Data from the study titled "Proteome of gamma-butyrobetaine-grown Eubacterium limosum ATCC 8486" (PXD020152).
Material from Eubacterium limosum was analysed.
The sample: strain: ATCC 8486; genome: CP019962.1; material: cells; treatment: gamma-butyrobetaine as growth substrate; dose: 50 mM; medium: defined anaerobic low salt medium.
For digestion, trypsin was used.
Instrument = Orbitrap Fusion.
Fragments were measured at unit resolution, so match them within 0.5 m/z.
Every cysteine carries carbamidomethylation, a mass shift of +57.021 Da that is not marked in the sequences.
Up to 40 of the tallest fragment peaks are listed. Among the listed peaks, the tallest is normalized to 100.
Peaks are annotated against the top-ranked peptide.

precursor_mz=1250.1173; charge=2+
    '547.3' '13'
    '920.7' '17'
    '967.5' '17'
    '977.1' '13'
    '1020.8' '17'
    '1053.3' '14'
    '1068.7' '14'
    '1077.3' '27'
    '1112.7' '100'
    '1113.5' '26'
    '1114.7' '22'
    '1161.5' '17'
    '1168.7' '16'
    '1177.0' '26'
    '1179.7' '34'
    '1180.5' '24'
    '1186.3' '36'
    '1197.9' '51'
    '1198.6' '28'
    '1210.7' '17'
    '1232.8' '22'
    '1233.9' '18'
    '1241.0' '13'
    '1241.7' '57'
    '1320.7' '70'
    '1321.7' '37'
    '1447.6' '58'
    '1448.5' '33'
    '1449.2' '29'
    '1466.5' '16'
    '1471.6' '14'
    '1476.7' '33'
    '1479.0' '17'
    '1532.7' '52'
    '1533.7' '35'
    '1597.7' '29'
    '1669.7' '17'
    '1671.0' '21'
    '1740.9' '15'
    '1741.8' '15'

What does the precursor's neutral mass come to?
Using (m/z − 1.00728) × 2, the mass is 2498.220 Da.

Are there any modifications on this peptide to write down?
No.

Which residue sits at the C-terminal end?
Lysine, symbol K.

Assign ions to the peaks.
y(5) = 547.3; y(11) = 1320.7; y(13) +PD = 1532.7; y(14) +H = 1669.7; y(15) +A = 1740.9; y(18) 2+ +ISV = 1020.8; b(9) = 967.5; b(11) +PD = 1179.7; b(14) +FRD = 1597.7; b(17) 2+ +ELI = 977.1; b(21) 2+ = 1177.0; b(11)-H2O = 1161.5; y(16) 2+ or b(16) 2+ = 920.7; y(19) 2+ or b(19) 2+ = 1077.3; y(20) 2+ or b(20) 2+ = 1112.7; p-H2O 2+ = 1241.0; y(11) iso1 = 1321.7; y(13) iso1 = 1533.7; y(15) iso1 = 1741.8

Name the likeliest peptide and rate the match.
CDAIISVAHPDFRDELIAEAEK
Est. probability: 0.99

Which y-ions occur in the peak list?
y5, y11, y13, y14, y15 and y18.

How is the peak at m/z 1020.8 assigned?
Ion y(18) 2+ is the peak at m/z 1020.8: the last 18 residues (ISVAHPDFRDELIAEAEK), charge 2+.